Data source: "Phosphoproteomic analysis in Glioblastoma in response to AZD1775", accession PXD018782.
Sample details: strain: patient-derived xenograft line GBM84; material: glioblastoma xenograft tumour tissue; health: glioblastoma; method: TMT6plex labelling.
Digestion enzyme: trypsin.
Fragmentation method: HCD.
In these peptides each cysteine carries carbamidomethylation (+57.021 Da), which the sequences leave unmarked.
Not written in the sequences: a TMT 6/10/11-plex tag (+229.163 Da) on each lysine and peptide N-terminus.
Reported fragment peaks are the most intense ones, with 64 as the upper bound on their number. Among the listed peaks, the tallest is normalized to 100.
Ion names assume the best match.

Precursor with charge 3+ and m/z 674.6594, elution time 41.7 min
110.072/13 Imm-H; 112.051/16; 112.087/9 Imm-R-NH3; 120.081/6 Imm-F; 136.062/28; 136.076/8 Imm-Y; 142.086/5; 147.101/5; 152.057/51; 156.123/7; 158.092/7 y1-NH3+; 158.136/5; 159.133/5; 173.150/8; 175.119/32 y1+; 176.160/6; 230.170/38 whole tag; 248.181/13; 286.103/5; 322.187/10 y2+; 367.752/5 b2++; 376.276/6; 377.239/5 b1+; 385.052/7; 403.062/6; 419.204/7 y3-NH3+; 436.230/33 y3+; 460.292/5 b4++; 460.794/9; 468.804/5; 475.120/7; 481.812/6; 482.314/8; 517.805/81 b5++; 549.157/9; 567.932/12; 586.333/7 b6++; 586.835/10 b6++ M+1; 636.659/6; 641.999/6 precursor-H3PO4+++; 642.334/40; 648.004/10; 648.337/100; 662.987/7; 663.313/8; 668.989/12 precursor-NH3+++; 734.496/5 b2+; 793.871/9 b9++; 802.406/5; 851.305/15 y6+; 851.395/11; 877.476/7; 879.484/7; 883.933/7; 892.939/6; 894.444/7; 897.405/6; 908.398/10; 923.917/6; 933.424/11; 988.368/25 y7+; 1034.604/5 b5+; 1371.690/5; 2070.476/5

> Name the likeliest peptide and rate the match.
1) FKANDHGY[Phospho]DNFR [0.99]

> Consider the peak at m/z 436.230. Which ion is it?
m/z 436.230 = y3+; the last 3 residues (NFR), charge 1+.

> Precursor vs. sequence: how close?
m/z (calc) = 674.6593; error = +0.1 ppm.